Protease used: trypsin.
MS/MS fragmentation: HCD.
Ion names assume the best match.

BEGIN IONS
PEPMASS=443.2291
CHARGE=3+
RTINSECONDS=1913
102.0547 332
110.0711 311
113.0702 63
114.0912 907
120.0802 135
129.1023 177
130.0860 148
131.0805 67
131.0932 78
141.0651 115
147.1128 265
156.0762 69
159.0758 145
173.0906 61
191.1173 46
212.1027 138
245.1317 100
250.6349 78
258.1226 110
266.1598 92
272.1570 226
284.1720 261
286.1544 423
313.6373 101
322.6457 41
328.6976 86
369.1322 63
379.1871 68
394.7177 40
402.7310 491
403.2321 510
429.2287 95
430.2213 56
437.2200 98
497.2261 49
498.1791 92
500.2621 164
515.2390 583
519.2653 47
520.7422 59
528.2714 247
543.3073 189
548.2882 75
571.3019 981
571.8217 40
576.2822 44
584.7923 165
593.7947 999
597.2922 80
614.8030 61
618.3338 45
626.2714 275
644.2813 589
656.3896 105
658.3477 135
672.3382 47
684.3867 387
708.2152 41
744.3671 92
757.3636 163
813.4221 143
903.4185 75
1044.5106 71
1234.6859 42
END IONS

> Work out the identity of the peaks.
147.1128 y1; 284.1720 y2; 515.2390 y4; 258.1226 y4(2+); 644.2813 y5; 322.6457 y5(2+); 757.3636 y6; 379.1871 y6(2+); 528.2714 y9(2+); 593.7947 y10(2+); 429.2287 b3; 500.2621 b4; 250.6349 b4(2+); 571.3019 b5; 286.1544 b5(2+); 684.3867 b6; 813.4221 b7; 129.1023 y1-H2O; 130.0860 y1-NH3; 266.1598 y2-H2O; 497.2261 y4-H2O; 626.2714 y5-H2O; 313.6373 y5-H2O(2+); 519.2653 y9-H2O(2+); 584.7923 y10-H2O(2+); 114.0912 a1; 245.1317 a2; 543.3073 a5; 656.3896 a6; 437.2200 precursor-H2O(3+); 369.1322 int(AC[Carbamidomethyl]H); 430.2213 int(MRAA); 498.1791 int(EAC[Carbamidomethyl]H); 102.0547 immonium E; 110.0711 immonium H

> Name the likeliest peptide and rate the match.
[Acetyl]-VMRAALEAC[Carbamidomethyl]HK
Assignment confidence: 90%

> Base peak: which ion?
Assignment for m/z 593.7947: y10(2+), i.e. the last 10 residues (MRAALEACHK), charge 2+.

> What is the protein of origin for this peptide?
Alcohol dehydrogenase class-3 (ADH5, P11766), residues 274 to 284.